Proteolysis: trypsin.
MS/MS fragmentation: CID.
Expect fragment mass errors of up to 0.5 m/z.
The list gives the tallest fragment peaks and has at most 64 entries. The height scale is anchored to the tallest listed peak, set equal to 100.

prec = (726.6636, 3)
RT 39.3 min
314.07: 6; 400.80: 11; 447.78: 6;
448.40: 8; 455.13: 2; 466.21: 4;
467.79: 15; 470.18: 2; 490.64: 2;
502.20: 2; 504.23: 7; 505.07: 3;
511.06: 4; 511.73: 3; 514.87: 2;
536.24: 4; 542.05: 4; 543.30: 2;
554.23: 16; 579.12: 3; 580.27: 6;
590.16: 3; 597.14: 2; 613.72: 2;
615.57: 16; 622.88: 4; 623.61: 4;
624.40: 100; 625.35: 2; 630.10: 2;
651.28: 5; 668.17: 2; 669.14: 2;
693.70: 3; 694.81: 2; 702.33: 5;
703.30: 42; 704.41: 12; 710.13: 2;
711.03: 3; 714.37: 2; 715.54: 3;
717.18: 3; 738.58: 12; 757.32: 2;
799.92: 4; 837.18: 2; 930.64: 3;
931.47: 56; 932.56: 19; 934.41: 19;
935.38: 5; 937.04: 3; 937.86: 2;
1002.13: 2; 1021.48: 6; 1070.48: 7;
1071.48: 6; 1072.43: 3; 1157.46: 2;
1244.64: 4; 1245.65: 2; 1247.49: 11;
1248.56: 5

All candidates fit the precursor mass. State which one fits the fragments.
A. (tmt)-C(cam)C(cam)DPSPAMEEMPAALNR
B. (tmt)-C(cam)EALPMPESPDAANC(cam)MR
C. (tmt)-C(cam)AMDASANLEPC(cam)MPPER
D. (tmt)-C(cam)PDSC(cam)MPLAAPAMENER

Candidate B.

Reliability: 99%
Peak annotations:
- y3+, 466.21
- y4+, 580.27
- y5+, 651.28
- y8+, 934.41
- y8++, 467.79
- y9+, 1021.48
- y11+, 1247.49
- y11++, 624.40
- y13++, 738.58
- b4+, 703.30
- b5++, 400.80
- b6+, 931.47
- b9+, 1244.64
- b9++, 622.88
- b13++, 799.92
- b15++, 937.04
- y11-H2O++ or y11-NH3++, 615.57
- b4+ 13C, 704.41
- b6+ 13C, 932.56
- y8+ 13C, 935.38
- b9+ 13C, 1245.65
- y11+ 13C, 1248.56